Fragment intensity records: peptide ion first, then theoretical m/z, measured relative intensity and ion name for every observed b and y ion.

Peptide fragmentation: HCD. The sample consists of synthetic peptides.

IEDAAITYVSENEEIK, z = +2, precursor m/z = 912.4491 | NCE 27
147.113	40	y1+
243.134	180	b2+
260.197	20	y2+
358.161	220	b3+
389.239	30	y3+
429.198	140	b4+
500.235	480	b5+
518.282	40	y4+
613.319	130	b6+
632.325	100	y5+
714.367	50	b7+
761.368	180	y6+
848.400	420	y7+
877.430	50	b8+
947.468	390	y8+
976.499	20	b9+
1110.531	420	y9+
1211.579	999	y10+
1306.616	20	b12+
1324.663	340	y11+
1395.700	170	y12+
1466.737	40	y13+
1581.764	90	y14+

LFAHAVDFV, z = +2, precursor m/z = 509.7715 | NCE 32
118.086	609	y1+
261.160	90	b2+
265.155	220	y2+
377.698	40	b7++
469.256	170	b4+
540.293	340	b5+
639.361	200	b6+
754.388	999	b7+
758.383	70	y7+
901.457	160	b8+

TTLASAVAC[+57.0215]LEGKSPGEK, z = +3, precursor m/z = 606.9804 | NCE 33
147.113	160	y1+
203.103	729	b2+
276.155	50	y2+
316.187	160	b3+
333.177	60	y3+
387.224	60	b4+
430.230	699	y4+
472.756	30	y9++
517.262	470	y5+
552.771	170	y10++
588.290	529	y11++
637.824	480	y12++
645.357	120	y6+
673.343	390	y13++
702.378	609	y7+
716.859	939	y14++
752.377	999	y15++
808.919	629	y16++
831.421	569	y8+
859.443	50	y17++
944.505	470	y9+
1104.535	500	y10+
1175.573	719	y11+
1274.641	140	y12+

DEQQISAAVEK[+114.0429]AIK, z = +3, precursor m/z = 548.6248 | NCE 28
147.113	280	y1+
245.077	509	b2+
260.197	170	y2+
331.234	140	y3+
351.711	50	y5++
373.135	170	b3+
401.245	230	y6++
436.764	190	y7++
472.282	170	y8++
501.194	300	b4+
515.798	300	y9++
572.340	270	y10++
573.372	340	y4+
614.278	220	b5+
636.370	230	y11++
657.320	120	b11++
700.399	589	y12++
702.414	999	y5+
764.920	110	y13++
801.483	609	y6+
843.384	270	b8+
872.520	460	y7+
943.557	220	y8+
1030.589	380	y9+
1143.673	110	y10+

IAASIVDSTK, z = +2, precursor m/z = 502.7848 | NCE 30
147.113	100	y1+
185.128	599	b2+
248.160	20	y2+
256.166	80	b3+
331.690	20	y6++
335.193	100	y3+
343.198	60	b4+
450.219	120	y4+
549.288	220	y5+
662.372	130	y6+
749.404	350	y7+
820.441	999	y8+
891.478	579	y9+